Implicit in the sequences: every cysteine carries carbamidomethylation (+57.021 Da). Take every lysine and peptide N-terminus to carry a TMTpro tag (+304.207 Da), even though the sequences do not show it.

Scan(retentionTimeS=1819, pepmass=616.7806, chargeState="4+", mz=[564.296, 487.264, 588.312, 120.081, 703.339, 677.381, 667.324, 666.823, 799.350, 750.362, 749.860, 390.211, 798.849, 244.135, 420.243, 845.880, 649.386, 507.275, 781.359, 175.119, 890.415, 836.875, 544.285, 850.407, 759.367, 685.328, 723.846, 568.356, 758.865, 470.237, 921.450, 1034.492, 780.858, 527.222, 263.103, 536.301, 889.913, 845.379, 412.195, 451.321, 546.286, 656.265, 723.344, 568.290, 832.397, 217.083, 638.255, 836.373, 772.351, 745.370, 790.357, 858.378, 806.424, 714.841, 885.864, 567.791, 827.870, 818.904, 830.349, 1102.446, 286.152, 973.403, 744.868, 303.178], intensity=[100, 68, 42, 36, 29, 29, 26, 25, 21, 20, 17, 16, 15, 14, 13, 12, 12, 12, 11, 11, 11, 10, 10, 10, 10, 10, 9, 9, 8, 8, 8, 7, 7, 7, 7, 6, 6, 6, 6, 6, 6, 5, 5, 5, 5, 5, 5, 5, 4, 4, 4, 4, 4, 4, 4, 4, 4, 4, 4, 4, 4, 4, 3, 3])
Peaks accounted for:
Imm-F 120.081
y1 175.119
int DT 217.083
y4++ 244.135
int FD 263.103
y2-NH3 286.152
y2 303.178
y3 390.211
b1 420.243
y4-NH3 470.237
y4 487.264
b2 507.275
a3 536.301
b3-H2O 546.286
b3 564.296
b8++ 567.791
b8++ isotope 568.290
y5 588.312
a4 649.386
b10-H3PO4++ 666.823
b10-H3PO4++ isotope 667.324
b4 677.381
y6-H2O 685.328
y6 703.339
y13-H3PO4++ 723.344
y13-H3PO4++ isotope 723.846
b12-H3PO4++ 758.865
b12-H3PO4++ isotope 759.367
y14-H3PO4++ 780.858
y14-H3PO4++ isotope 781.359
b12-H2O++ 798.849
b12-H2O++ isotope 799.350
b5 806.424
y7-H2O 832.397
y15-H3PO4++ 845.379
y7 850.407
b14-H3PO4++ 889.913
b14-H3PO4++ isotope 890.415
b6 921.450
y9 1034.492
ID: DSGLEDGRES[Phospho]PSFDTPSQR
Chance of being right: 0.99
Modifications: phosphorylation on S10 | Chemical formula: C92[13C]7H156N27[15N]2O42P | Calculated mass: 2463.0876 Da | Explained intensity: 80% | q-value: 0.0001 | Source protein: Sodium-driven chloride bicarbonate exchanger (Slc4a10, Q5DTL9) | Protein positions: 80-98

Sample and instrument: The specimen is from Mus musculus. The sample: strain: C57BL/6J; material: substantia nigra; extract: phosphopeptide enrichment (Fe-NTA); method: TMTpro multiplex, Orbitrap LC-MS/MS; mixed conditions: alpha-synuclein monomer or preformed fibril injection, normoxia (21% oxygen) or hypoxia (11% oxygen). Enzymatic digestion was performed using trypsin. For these spectra the fragmentation method was HCD.